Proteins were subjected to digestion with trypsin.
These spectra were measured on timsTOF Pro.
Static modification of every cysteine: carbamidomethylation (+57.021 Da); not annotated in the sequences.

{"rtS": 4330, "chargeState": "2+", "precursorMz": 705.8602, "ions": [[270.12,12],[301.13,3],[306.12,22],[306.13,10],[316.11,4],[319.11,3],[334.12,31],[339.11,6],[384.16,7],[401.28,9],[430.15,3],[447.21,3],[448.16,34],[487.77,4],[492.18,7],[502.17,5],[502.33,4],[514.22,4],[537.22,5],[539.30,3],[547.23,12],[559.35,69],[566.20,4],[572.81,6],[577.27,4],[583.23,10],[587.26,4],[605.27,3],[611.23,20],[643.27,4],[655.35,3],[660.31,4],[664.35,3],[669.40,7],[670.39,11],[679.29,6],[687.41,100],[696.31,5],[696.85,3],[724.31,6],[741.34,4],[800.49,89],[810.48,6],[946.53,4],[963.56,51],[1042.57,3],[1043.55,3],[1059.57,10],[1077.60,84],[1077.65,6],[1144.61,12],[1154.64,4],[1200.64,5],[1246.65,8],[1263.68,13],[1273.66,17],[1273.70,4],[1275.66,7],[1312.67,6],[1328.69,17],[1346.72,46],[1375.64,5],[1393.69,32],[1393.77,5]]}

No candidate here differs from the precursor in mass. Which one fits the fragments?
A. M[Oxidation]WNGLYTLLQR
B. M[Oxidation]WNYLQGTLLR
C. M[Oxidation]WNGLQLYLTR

The answer is B, M[Oxidation]WNYLQGTLLR. Count of matched b and y ions: 6 for A, 13 for B and 6 for C.

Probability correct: 99%
Peak identities:
687.41,y6
800.49,y7
1077.60,y9
559.35,y5
963.56,y8
448.16,b3
334.12,b2
306.12,a2
611.23,b4
1263.68,y10
547.23,b4-CH4SO
270.12,b2-CH4SO
670.39,y6-NH3
583.23,a4
401.28,y3
1246.65,y10-NH3
384.16,b3-CH4SO
669.40,y6-H2O
724.31,b5
696.31,a5
502.33,y4
660.31,b5-CH4SO
316.11,b2-H2O
946.53,y8-NH3
577.27,int WNYL
696.85,parent-H2O++
430.15,b3-H2O
539.30,y9++
301.13,int WN